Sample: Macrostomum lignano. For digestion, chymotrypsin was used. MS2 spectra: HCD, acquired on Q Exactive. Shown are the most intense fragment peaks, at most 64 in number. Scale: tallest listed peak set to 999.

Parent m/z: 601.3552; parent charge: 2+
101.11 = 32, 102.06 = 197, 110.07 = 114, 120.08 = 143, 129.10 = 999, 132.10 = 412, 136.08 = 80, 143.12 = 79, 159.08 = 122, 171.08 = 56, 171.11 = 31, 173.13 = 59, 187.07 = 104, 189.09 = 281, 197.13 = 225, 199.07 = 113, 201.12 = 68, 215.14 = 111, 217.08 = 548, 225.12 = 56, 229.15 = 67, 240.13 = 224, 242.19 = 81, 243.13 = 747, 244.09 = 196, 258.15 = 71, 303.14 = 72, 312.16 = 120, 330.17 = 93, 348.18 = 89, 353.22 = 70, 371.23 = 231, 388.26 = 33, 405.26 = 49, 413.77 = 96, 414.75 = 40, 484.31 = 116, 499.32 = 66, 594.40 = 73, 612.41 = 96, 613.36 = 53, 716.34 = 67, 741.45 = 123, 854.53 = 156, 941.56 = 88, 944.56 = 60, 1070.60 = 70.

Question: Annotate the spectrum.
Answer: y1 (132.10), y3 (348.18), y8 (944.56), b2 (258.15), b3 (371.23), b4 (499.32), b5 (612.41), b6 (741.45), b7 (854.53), b8 (941.56), b9 (1070.60), y2-H2O (243.13), y3-H2O (330.17), b2-H2O (240.13), b3-H2O (353.22), b5-H2O (594.40), a1 (101.11), int. EIKI (484.31), E immonium (102.06)

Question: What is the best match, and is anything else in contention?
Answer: {"KEIKIEISEL": "99%"}

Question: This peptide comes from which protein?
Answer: Keratin, type II cytoskeletal 2 epidermal (KRT2, P35908, Homo sapiens), residues 390 to 399.

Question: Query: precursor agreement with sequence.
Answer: theoretical_mz=601.3556; error=-0.6 ppm.

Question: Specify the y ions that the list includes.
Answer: y1, y3 and y8.

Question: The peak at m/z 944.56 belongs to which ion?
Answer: The annotation at m/z 944.56 is y8, which stands for the last 8 residues (IKIEISEL), charge 1+.